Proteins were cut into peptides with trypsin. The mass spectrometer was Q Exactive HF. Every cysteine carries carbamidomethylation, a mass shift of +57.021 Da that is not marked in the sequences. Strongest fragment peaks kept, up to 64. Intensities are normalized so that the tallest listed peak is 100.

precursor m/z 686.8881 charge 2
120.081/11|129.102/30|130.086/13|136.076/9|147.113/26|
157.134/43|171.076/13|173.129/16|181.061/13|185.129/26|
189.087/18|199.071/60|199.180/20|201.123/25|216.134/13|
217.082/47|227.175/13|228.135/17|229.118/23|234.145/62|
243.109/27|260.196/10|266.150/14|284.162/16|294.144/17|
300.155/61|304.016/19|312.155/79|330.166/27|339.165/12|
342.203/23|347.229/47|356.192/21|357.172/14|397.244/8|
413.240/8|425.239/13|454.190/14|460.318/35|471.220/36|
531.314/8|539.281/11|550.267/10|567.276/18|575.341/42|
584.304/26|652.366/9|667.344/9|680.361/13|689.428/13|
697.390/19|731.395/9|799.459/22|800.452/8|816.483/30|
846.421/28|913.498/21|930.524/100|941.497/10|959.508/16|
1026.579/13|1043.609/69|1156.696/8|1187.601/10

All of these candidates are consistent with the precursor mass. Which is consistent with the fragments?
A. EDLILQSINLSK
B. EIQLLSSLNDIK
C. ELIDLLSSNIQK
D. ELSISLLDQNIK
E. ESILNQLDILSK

The answer is ESILNQLDILSK, option E. Series b and y, matched ions: 3 for A, 2 for B, 1 for C, 5 for D and 10 for E.

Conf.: 99%
Peak identities:
y1-H2O	129.10
y1-NH3	130.09
y1	147.11
internal SI-CO	173.13
a2	189.09
b2-H2O	199.07
internal IL-CO	199.18
internal SI	201.12
y2-H2O	216.13
b2	217.08
internal IL	227.18
internal LN	228.14
internal LD	229.12
y2	234.15
internal NQ	243.11
b3-H2O	312.16
b3	330.17
internal LDI	342.20
y3	347.23
internal LNQ	356.19
b4-H2O	425.24
internal NQLD	471.22
b5-H2O	539.28
y5	575.34
b6-H2O	667.34
y7-NH3	799.46
y7	816.48
y8-NH3	913.50
y8	930.52
y9-NH3	1026.58
y9	1043.61
y10	1156.70